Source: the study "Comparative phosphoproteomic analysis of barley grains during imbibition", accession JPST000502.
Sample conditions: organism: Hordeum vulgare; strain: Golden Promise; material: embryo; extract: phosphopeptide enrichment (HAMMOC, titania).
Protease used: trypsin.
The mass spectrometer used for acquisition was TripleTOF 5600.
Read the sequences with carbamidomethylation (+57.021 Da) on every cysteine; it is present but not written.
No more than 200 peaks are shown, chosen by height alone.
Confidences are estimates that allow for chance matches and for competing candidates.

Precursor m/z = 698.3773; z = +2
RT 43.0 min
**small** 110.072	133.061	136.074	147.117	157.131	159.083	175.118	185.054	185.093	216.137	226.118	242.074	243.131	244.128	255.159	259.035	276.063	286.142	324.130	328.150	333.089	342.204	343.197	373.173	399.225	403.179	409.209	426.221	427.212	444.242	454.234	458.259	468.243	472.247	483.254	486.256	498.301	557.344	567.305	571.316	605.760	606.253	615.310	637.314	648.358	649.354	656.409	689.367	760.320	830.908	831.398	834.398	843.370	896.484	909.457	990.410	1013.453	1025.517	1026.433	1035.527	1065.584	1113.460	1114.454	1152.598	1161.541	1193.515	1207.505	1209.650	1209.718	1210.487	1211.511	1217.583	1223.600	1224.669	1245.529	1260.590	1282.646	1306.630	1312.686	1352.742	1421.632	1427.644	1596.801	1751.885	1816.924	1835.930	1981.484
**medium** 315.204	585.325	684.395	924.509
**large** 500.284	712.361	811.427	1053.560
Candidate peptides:
- VSGVEIVPDPVER (prob. 99%)
Modified residues: none
Chemical formula: C61H102N16O21
Calculated monoisotopic mass: 1394.7405 Da
Mass error: -0.4 ppm
Share of listed intensity explained: 73%
Backbone bonds with an ion: 9 of 12
Observed mass: 1394.740 Da
Annotated peaks:
  712.361 y6
  500.284 y4
  1053.560 y9
  811.427 y7
  585.325 b6
  924.509 y8
  684.395 b7
  315.204 a4
  472.247 b5
  343.197 b4
  244.128 b3
  373.173 int(SGVE)
  226.118 b3-H2O
  483.254 y4-NH3
  567.305 b6-H2O
  615.310 y5
  286.142 int(GVE)
  409.209 int(VPDP)
  175.118 y1
  1209.650 y11
  444.242 a5
  454.234 b5-H2O
  399.225 int(GVEI)
  216.137 a3
  342.204 int(VEI)
  689.367 parent-H2O++
  896.484 b9